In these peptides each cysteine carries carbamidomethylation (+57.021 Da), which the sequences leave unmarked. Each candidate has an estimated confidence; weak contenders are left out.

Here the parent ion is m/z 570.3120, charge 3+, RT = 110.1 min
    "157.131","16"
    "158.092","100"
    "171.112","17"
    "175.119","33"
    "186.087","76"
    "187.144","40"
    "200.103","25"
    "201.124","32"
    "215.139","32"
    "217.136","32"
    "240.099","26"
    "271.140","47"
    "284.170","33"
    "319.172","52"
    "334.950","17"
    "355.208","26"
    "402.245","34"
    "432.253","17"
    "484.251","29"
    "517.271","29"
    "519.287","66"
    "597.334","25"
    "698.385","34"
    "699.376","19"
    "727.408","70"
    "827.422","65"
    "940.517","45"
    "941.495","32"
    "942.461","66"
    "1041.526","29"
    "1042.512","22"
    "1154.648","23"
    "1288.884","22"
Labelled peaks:
284.170  y(2) +HK
355.208  y(3) +A
484.251  y(4) +E
597.334  y(5) +I
698.385  y(6) +T
827.422  y(7) +E
940.517  y(8) +L
1154.648  y(10) +TL
186.087  b(2) +NA
240.099  b(3)-NH3
158.092  a(2)
271.140  AAQ internal
Peptide candidates:
1. NAAQAVTLLETIEAHK 99%
Mods: none
Formula: C74H125N21O25
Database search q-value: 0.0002
Source protein: Sulfate adenylyltransferase subunit 2 (cysD, Q1LJJ0)
Residues: 133-148
Species: Cupriavidus metallidurans
Observed mass: 1707.914 Da
Order taken from the database: N1-A2, A3-V6, T7-L8, H15-K16

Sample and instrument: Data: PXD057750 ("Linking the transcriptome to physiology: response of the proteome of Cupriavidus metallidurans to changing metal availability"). Sample origin: Cupriavidus metallidurans CH34. Sample conditions: medium: Tris-buffered mineral salt medium with sodium gluconate. Proteolytic enzyme: trypsin. Mass spectrometer Orbitrap Exploris 480, fragmentation HCD.